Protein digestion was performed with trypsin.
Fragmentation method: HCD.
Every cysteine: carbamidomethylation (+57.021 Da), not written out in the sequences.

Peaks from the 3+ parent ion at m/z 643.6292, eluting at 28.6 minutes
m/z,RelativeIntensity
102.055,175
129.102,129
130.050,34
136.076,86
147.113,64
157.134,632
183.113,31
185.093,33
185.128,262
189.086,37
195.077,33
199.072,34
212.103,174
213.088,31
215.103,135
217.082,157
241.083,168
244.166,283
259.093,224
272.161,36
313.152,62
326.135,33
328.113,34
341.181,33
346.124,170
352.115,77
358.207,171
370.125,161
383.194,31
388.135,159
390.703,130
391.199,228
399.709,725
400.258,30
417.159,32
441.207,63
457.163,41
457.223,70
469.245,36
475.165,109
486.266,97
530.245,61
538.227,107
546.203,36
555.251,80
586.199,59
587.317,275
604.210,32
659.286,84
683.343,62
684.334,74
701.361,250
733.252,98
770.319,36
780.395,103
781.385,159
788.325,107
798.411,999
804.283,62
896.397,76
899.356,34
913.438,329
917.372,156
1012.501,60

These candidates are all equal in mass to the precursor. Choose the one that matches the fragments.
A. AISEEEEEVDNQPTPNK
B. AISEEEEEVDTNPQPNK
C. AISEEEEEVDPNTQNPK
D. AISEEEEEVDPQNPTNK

C

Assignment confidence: high
Identified fragments:
immonium E: 102.06
y1-H2O: 129.10
y1: 147.11
a2: 157.13
int DP-CO: 185.09
b2: 185.13
int SE-CO: 189.09
int SE-H2O: 199.07
int PN: 212.10
int DP: 213.09
int VD: 215.10
int SE: 217.08
int EE-H2O: 241.08
y2: 244.17
int EE: 259.09
b3: 272.16
int PNT: 313.15
int SEE-H2O: 328.11
y3-NH3: 341.18
int SEE: 346.12
y3: 358.21
int EEE-H2O: 370.13
b4-H2O: 383.19
int EEE: 388.14
y7-H2O++: 390.70
y7-NH3++: 391.20
y7++: 399.71
int PNTQ: 441.21
y8++: 457.22
y4-NH3: 469.25
int SEEE: 475.17
y4: 486.27
b5: 530.25
int PNTQN: 555.25
y5: 587.32
b6: 659.29
y6-H2O: 683.34
y6-NH3: 684.33
y6: 701.36
b7-H2O: 770.32
y7-H2O: 780.40
y7-NH3: 781.39
b7: 788.33
y7: 798.41
y8-NH3: 896.40
b8-H2O: 899.36
y8: 913.44
b8: 917.37
y9: 1012.50